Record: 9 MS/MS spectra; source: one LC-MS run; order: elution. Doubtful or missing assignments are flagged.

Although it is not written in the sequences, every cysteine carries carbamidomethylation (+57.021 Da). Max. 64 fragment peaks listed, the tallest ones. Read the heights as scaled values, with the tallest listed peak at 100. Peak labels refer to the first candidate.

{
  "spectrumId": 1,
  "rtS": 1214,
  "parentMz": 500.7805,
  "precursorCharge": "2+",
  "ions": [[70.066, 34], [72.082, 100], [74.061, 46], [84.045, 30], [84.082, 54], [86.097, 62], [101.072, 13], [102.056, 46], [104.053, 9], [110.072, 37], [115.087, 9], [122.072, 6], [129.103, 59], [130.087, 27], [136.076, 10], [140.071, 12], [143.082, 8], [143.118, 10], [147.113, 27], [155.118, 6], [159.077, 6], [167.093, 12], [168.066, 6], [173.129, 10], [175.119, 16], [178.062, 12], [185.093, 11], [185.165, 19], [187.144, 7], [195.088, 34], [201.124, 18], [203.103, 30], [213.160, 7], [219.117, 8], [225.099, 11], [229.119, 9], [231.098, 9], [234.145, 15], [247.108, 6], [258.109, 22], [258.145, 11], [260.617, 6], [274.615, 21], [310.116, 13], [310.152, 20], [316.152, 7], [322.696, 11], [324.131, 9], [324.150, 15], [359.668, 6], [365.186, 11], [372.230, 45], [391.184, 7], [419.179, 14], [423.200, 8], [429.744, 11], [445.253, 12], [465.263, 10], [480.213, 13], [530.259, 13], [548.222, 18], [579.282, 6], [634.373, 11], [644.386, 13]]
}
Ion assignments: -
Proposed peptides: none found

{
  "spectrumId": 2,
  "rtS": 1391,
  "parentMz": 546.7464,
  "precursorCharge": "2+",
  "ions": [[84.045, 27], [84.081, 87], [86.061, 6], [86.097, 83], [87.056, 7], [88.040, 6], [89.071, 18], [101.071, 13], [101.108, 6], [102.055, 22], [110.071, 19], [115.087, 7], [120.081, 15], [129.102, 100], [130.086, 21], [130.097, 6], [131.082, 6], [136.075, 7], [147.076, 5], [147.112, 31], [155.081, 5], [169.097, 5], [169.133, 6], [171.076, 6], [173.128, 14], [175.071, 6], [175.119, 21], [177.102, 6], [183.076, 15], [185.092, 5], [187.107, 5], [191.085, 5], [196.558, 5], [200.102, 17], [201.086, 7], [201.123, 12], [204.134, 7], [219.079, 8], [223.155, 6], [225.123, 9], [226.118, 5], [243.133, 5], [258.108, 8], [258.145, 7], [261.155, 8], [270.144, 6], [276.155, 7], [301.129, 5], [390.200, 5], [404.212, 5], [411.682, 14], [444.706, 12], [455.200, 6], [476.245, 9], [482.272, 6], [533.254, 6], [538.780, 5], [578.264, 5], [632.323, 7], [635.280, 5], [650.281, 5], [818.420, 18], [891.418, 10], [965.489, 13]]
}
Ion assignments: -
Proposed peptides: none found

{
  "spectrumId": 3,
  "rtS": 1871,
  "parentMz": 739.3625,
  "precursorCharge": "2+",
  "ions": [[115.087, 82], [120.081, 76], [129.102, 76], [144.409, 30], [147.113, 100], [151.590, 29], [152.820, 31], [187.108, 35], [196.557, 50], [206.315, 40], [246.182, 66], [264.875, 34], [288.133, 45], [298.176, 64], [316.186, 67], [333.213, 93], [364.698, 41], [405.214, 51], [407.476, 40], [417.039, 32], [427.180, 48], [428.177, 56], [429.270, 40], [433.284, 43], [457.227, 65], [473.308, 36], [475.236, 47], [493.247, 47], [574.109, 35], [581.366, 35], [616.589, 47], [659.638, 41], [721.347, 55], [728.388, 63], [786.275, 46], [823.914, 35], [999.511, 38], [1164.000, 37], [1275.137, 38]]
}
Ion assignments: -
Proposed peptides: unidentified

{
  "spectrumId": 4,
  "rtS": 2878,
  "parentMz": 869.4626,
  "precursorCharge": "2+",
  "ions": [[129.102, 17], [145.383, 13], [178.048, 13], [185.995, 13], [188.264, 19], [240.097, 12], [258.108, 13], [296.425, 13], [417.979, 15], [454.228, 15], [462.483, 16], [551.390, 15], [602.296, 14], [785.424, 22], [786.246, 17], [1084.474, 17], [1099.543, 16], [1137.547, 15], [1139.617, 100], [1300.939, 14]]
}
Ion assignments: -
Proposed peptides: no peptide assigned

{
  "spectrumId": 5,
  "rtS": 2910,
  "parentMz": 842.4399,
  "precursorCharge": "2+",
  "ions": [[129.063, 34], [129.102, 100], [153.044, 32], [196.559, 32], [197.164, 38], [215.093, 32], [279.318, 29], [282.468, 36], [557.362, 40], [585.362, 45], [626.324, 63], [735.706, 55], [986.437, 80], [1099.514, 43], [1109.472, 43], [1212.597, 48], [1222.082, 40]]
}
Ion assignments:
- y5, 626.324
- y8, 986.437
- y9, 1099.514
- y10, 1212.597
- b5, 585.362
- y1-H2O, 129.102
- a5, 557.362
Proposed peptides:
#1 KLTEIINMDHENVK (fairly high)

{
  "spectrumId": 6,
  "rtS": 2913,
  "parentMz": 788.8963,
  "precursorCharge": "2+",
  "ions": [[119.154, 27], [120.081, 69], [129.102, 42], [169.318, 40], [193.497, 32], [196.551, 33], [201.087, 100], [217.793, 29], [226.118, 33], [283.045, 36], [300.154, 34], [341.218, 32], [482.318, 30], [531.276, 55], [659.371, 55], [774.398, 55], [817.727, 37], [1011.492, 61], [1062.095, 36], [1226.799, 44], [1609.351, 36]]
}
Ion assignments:
- y5, 531.276
- y6, 659.371
- y7, 774.398
- b2, 201.087
- b3, 300.154
- y1-H2O, 129.102
- F immonium, 120.081
Proposed peptides:
#1 EAVFENLDKPGETK (fairly high)

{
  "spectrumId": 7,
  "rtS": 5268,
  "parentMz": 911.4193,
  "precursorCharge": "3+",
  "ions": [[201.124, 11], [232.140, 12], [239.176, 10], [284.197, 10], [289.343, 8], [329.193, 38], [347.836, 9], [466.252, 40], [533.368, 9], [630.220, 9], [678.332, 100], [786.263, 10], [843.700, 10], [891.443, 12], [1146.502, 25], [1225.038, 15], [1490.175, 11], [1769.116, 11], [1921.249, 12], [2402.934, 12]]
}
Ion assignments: -
Proposed peptides: unassigned

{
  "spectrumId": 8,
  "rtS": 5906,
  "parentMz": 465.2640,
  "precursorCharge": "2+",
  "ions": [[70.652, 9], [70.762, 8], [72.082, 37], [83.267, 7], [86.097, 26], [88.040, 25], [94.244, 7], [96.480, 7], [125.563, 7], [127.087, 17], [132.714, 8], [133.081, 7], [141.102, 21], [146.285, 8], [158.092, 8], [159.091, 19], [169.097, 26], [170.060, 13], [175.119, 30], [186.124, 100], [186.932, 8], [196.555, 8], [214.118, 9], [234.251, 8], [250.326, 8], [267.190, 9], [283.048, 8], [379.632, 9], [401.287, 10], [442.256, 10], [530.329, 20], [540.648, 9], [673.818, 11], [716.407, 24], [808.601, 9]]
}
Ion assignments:
- y1, 175.119
- y3, 401.287
- y4, 530.329
- y5, 716.407
- b2, 214.118
- y1-NH3, 158.092
- a2, 186.124
- V immonium, 72.082
- L/I immonium, 86.097
- W immonium, 159.091
Proposed peptides:
#1 NVWEILR (medium)

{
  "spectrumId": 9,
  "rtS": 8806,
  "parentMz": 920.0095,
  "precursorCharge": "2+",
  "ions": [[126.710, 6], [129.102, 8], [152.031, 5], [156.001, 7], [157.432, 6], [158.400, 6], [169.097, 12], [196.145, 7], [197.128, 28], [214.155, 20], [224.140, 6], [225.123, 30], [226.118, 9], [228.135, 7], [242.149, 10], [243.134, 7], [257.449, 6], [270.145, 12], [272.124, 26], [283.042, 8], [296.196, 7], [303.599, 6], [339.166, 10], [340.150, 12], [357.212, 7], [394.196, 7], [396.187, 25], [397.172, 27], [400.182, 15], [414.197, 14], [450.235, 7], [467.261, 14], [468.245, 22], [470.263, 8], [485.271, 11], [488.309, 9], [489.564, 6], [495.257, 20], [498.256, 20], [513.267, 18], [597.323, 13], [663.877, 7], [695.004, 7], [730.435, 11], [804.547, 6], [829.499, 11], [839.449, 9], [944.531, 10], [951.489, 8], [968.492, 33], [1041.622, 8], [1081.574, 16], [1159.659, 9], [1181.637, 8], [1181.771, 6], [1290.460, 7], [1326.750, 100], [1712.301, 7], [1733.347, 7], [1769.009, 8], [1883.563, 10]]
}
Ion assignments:
- y4, 488.309
- y6, 730.435
- y7, 829.499
- y8, 944.531
- y12, 1326.750
- y12 2+, 663.877
- b2, 242.149
- b4, 414.197
- b5, 513.267
- y1-H2O, 129.102
- b2-H2O, 224.140
- b2-NH3, 225.123
- b3-H2O, 339.166
- b3-NH3, 340.150
- b4-H2O, 396.187
- b4-NH3, 397.172
- b5-H2O, 495.257
- a2, 214.155
- a5, 485.271
- internal PA, 169.097
- internal VP, 197.128
- internal LE, 243.134
- internal PAT, 270.145
- internal DGV, 272.124
- internal PATLD, 498.256
- internal PATLDV, 597.323
Proposed peptides:
#1 QLDGVPATLDVLEEIVK (fairly high)

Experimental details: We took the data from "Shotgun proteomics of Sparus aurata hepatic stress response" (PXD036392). Material from Sparus aurata was analysed. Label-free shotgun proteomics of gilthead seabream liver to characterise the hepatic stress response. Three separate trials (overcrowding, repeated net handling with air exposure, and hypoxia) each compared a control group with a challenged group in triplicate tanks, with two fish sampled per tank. Sample conditions: material: liver; trial: overcrowding; time: 54 days. Protein cleavage by trypsin. Acquired on Q Exactive.